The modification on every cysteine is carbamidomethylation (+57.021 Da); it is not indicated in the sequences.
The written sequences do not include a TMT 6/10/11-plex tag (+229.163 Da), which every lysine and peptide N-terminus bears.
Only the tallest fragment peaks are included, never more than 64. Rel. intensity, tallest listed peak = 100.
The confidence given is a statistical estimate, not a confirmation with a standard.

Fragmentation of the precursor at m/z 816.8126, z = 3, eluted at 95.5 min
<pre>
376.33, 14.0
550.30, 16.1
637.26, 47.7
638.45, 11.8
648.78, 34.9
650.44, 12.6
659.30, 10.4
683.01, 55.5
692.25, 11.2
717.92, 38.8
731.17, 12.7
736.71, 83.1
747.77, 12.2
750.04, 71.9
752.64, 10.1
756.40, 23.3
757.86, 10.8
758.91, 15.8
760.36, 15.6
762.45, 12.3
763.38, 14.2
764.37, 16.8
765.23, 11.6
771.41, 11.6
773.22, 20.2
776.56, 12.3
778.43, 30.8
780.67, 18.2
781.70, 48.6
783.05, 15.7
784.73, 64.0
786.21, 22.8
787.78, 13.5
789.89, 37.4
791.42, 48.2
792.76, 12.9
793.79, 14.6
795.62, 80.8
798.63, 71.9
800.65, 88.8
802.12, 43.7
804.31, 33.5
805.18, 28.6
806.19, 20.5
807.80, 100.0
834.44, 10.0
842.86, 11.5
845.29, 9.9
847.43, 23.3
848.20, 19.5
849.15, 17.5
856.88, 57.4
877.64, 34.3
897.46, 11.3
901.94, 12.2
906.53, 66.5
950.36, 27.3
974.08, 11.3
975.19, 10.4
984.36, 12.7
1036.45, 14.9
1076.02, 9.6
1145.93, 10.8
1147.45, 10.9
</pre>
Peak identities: 376.33 y1; 550.30 y3; 637.26 y4; 648.78 b7++; 692.25 b8++; 750.04 b9++; 800.65 b10++; 856.88 b11++; 906.53 b12++; 950.36 y7 or b13++; 638.45 y4 isotope
First choice: KPLIQEESDTIVSSSK
Posterior probability: 0.99
Molecular formula: C99[13C]12H189N22[15N]3O35 | Bond coverage: 8 of 15 | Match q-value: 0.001 | Protein: Nucleosome-remodeling factor subunit BPTF (BPTF, Q12830) | Location: 1361-1376 | Precursor neutral mass: 2447.416 Da | Order not shown by the fragments: K1-E7

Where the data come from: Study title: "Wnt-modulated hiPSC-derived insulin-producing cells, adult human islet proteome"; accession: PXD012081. The sample material stems from Homo sapiens. Conditions of this sample: run type: fraction series; material: hiPSC-derived pancreatic endocrine cells and adult pancreatic islets (mixed in TMT pool); extract: basic pH reversed-phase peptide fraction. The enzyme used for digestion was trypsin. Peptides were fragmented with CID and the spectra were recorded on Orbitrap Fusion. Fragment masses are of low resolution, good to about 0.5 m/z.